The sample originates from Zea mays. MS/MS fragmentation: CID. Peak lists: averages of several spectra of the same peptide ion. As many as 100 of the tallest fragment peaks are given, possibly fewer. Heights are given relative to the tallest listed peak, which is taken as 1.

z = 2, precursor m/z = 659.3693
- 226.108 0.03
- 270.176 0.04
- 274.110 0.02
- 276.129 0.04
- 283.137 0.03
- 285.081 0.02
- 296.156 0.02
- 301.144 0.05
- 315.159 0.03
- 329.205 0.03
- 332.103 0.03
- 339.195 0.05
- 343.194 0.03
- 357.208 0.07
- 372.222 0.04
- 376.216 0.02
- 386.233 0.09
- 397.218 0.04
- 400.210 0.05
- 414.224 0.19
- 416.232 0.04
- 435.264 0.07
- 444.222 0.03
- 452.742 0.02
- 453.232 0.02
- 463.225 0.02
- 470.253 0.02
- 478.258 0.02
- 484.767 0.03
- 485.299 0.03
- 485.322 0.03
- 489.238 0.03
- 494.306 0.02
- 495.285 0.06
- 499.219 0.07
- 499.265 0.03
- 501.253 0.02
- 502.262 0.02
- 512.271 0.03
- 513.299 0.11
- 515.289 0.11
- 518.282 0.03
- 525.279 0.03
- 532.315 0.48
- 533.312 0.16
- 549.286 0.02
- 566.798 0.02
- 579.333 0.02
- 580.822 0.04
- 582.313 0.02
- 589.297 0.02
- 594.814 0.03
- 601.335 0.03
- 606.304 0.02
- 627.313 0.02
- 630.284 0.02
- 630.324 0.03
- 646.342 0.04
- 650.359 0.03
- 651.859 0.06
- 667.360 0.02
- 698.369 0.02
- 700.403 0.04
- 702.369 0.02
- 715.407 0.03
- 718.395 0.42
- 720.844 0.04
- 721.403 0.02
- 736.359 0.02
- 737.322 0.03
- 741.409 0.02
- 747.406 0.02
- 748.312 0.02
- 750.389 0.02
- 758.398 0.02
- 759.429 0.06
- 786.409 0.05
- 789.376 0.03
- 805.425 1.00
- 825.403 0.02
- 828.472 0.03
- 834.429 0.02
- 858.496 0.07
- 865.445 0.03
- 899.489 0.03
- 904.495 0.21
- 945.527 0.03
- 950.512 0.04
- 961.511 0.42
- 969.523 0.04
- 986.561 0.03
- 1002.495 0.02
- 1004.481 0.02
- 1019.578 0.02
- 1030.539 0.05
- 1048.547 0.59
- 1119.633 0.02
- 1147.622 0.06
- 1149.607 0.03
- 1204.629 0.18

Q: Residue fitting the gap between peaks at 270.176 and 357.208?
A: Delta = 87.032; match: serine (S) (residue mass 87.032).

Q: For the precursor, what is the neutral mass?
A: The calculation (m/z − 1.00728) × 2 returns 1316.724 Da.

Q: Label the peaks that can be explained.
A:
| m/z | ion |
|---|---|
| 435.264 | y3 |
| 532.315 | y4 |
| 718.395 | y5 |
| 805.425 | y6 |
| 904.495 | y7 |
| 452.742 | y7(2+) |
| 961.511 | y8 |
| 1048.547 | y9 |
| 1147.622 | y10 |
| 1204.629 | y11 |
| 270.176 | b3 |
| 357.208 | b4 |
| 414.224 | b5 |
| 513.299 | b6 |
| 786.409 | b8 |
| 515.289 | y4-17 |
| 1030.539 | y9-18 |
| 339.195 | b4-18 |
| 495.285 | b6-18 |
| 582.313 | b7-18 |
| 865.445 | b9-18 |
| 386.233 | a5 |
| 485.299 | a6 |
| 650.359 | parent-18(2+) |
| 301.144 | int. GVSG |
| 343.194 | int. VSGV |
| 397.218 | int. WPI |
| 533.312 | y4 13C |

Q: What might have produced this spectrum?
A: IGVSGVSWPIFR, 99%

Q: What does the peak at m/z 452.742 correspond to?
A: The peak at m/z 452.742 is the ion y7(2+), which here means the last 7 residues (VSWPIFR), charge 2+.